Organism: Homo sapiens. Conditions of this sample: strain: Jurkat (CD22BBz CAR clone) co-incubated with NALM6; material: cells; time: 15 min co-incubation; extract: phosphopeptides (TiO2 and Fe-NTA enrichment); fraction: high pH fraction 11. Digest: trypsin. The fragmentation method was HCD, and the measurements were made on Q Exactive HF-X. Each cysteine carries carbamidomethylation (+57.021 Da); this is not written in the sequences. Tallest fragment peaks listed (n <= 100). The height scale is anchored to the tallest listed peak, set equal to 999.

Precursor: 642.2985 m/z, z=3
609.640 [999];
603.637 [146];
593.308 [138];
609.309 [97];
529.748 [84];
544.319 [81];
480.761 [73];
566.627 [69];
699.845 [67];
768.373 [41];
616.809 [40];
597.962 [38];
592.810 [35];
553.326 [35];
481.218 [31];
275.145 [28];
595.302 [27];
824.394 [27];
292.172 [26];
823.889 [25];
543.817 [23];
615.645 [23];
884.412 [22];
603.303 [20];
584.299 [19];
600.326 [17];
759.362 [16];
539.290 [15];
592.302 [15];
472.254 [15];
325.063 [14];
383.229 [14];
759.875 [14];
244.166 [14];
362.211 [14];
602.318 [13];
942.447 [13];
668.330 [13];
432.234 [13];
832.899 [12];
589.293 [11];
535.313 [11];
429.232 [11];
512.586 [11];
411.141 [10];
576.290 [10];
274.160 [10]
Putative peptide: ER(+6.02)HPS(+79.97)WR(+6.02)SEETQER(+6.02)
Reliability: 99%
Formula: C57[13C]18H116N27O30P | Calculated mass: 1923.8723 Da | Mass error: +0.7 ppm | Explained intensity: 55% | Bond coverage: 6 of 13 | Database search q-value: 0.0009 | Protein: Eukaryotic translation initiation factor 4B (EIF4B, P23588) | Protein positions: 402-415 | Organism: Homo sapiens | Precursor neutral mass: 1923.874 Da | Stretches of unproven order: E1-R2, P4-S5, W6-R7, S8-E9, T11-R14
Peaks accounted for: [(274.160, "b2-H2O"), (275.145, "b2-NH3"), (292.172, "b2"), (429.232, "b3"), (472.254, "b7-H3PO4^2+"), (539.290, "y4"), (595.302, "b5-H3PO4"), (609.640, "parent-H3PO4^3+"), (616.809, "y9^2+"), (668.330, "y5"), (699.845, "y11-H3PO4^2+"), (768.373, "y12-H3PO4^2+"), (823.889, "b13-H3PO4^2+"), (824.394, "b13-H3PO4^2+ iso1"), (884.412, "y7")]